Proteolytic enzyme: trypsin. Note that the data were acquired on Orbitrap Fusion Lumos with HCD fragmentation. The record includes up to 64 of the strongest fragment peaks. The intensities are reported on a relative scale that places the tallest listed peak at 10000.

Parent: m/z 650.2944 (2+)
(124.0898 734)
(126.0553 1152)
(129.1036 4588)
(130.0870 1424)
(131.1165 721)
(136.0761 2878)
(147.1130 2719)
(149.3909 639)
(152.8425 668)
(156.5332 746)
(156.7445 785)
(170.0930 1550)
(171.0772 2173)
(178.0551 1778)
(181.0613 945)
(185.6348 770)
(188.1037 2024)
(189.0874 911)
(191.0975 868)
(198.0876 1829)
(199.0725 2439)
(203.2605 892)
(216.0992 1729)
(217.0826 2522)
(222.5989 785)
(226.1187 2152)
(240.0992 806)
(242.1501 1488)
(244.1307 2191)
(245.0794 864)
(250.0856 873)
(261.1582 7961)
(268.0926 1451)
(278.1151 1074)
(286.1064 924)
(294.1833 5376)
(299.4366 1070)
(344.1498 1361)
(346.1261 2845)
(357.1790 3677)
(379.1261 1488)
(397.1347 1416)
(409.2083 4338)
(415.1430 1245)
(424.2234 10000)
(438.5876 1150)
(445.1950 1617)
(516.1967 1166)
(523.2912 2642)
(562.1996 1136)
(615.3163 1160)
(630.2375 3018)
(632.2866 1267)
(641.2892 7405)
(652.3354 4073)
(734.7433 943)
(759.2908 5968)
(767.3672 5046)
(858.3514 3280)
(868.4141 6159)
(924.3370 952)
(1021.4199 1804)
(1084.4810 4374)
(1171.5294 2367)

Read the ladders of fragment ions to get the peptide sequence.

Taking the precursor at m/z 650.2944 with its charge of 2+, we get a neutral mass of 1298.574 Da.

Reading from the C-terminal end, the y series starts at water plus a proton (19.018):
y1 147.1130: +128.0952 = K
y2 261.1582: +114.0452 = N
y3 424.2234: +163.0652 = Y
y4 523.2912: +99.0678 = V
y5 652.3354: +129.0442 = E
y6 767.3672: +115.0318 = D
y7 868.4141: +101.0469 = T
y9 1084.4810: +216.0669 = perhaps D + T, or E + S (order unknown)
y10 1171.5294: +87.0484 = S
Beyond the last y ion, up to the whole peptide (MH+): 128.05 = Q

These steps get as far as QS[gap 216.0669]TDEVYNK, leaving the gaps open.

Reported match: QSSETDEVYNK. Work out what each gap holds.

SE accounts for the 216.0669 gap (calc. 216.075).
Peptide mass: 1298.563 Da (calculated).

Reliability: 99%
Peak annotations:
129.1036,y1-H2O
130.0870,y1-NH3
136.0761,imm Y
147.1130,y1
188.1037,a2
189.0874,int(SE-CO)
198.0876,b2-H2O
199.0725,b2-NH3
216.0992,b2
217.0826,int(SE)
244.1307,y2-NH3
245.0794,int(DE)
261.1582,y2
278.1151,int(YN)
286.1064,b3-NH3
344.1498,int(DEV)
346.1261,int(ETD)
415.1430,b4-NH3
424.2234,y3
445.1950,int(TDEV)
516.1967,b5-NH3
523.2912,y4
630.2375,b6-H2O
641.2892,parent-H2O++
652.3354,y5
759.2908,b7-H2O
767.3672,y6
858.3514,b8-H2O
868.4141,y7
1021.4199,b9-H2O
1084.4810,y9
1171.5294,y10